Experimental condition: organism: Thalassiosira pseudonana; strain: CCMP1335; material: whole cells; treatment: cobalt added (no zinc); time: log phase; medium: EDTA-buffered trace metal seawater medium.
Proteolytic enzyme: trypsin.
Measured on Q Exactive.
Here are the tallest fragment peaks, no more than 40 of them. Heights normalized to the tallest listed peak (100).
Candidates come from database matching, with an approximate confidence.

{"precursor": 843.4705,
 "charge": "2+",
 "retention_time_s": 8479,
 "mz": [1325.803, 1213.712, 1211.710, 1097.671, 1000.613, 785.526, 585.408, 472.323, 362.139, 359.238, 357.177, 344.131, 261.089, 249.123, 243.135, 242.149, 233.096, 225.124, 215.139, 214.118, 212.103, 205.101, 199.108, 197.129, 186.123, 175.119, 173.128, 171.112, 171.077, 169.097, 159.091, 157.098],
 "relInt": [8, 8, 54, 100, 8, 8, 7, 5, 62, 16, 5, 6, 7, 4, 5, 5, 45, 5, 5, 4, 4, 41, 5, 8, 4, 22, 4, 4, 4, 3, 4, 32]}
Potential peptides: {"TMEINPTNSIIIALR": "99%"}
Calculated monoisotopic mass: 1684.9182 Da | Precursor mass error: +4.9 ppm | Bonds covered: 10 of 14 | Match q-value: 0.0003 | Protein match: HSP90 family member (HSP90_1, B8C637) | Order not shown by the fragments: T1-M2, T7-N8, S9-I10, A13-L14
Fragment assignments: 175.12 (y1); 359.24 (y3); 472.32 (y4); 585.41 (y5); 785.53 (y7); 1000.61 (y9); 1097.67 (y10); 1211.71 (y11); 233.10 (b2); 362.14 (b3); 344.13 (b3-H2O); 205.10 (a2); 171.11 (int. PT-CO); 199.11 (int. PT); 212.10 (int. NP); 215.14 (int. EI-CO); 225.12 (int. EI-H2O); 243.14 (int. EI); 261.09 (int. ME); 357.18 (int. EIN)